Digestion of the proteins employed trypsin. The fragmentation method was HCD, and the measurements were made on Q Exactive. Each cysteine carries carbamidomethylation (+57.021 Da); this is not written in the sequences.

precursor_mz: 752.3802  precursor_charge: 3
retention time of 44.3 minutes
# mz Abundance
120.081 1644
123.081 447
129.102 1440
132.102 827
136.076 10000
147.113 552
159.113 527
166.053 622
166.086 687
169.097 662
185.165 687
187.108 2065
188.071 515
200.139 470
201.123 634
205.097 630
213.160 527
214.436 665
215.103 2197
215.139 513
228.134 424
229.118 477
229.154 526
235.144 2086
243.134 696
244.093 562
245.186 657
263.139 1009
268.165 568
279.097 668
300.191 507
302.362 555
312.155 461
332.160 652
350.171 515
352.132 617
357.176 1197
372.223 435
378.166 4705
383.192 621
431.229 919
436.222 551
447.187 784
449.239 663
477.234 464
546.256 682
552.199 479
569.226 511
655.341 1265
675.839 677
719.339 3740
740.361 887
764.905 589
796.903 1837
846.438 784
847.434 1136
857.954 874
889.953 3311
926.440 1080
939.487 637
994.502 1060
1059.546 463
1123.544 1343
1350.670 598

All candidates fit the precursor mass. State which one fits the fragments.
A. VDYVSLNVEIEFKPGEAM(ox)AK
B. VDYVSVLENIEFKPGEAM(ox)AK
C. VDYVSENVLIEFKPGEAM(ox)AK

VDYVSVLENIEFKPGEAM(ox)AK, listed as B. Counting the matched b and y ions gives 12 for A, 16 for B and 12 for C.

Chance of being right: 0.99
Labelled peaks:
120.081	immonium F
129.102	y1-H2O
136.076	immonium Y
147.113	y1
185.165	internal-VL-CO
187.108	a2
200.139	y2-H2O
201.123	y2-NH3
213.160	internal-VL
215.103	b2
215.139	internal-LE-CO
228.134	internal-NI
235.144	internal-YV-CO
243.134	internal-LE
244.093	internal-EN
263.139	internal-YV
279.097	internal-DY
300.191	internal-SVL
350.171	a3
357.176	internal-LEN
372.223	y4-CH4SO
378.166	b3
436.222	y4
449.239	a4
477.234	b4
546.256	b5-H2O
655.341	y7-CH4SO
675.839	y12 2+
719.339	y7
740.361	y13 2+
764.905	y14-CH4SO 2+
796.903	y14 2+
846.438	y15 2+
847.434	y8
857.954	y16-CH4SO 2+
889.953	y16 2+
939.487	y17 2+
994.502	y9
1059.546	y10-CH4SO
1123.544	y10
1350.670	y12